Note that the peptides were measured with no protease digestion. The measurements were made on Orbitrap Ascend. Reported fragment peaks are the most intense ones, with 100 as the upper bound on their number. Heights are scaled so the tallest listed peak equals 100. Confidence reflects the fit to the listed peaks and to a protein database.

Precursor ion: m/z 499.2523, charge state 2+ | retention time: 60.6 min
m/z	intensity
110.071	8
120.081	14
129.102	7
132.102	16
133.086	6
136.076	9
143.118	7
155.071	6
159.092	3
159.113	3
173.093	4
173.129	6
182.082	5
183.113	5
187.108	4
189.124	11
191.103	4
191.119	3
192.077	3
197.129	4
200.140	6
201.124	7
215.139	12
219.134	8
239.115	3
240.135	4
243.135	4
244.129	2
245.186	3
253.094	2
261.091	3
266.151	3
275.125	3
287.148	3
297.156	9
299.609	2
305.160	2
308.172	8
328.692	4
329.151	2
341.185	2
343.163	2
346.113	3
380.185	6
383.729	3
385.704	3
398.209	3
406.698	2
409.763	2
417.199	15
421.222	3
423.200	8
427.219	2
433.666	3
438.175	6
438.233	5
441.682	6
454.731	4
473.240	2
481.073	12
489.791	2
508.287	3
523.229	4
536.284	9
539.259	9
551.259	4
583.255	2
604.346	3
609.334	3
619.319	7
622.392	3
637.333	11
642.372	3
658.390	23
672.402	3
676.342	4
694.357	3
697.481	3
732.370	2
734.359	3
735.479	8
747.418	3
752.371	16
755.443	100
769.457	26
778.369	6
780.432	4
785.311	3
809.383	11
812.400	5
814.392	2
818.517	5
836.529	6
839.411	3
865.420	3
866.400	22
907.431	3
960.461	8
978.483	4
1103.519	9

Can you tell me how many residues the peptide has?
It contains 10 residues.

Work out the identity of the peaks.
132.102  y1 +L
189.124  y2 +G
308.172  b3 +AHV
423.200  b4 +D
536.284  b5 +L
637.333  b6 +T
694.357  b7 +G
809.383  b8 +D
866.400  b9 +G
343.163  y4-H2O
454.731  y9-H2O^2
619.319  b6-H2O
676.342  b7-H2O
508.287  a5
609.334  a6
110.071  imm H

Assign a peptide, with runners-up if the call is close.
AHVDLTGDGL
Estimated confidence: very high, 99%

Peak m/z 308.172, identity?
The ion b3 gives the peak at m/z 308.172; it corresponds to the first 3 residues (AHV), charge 1+.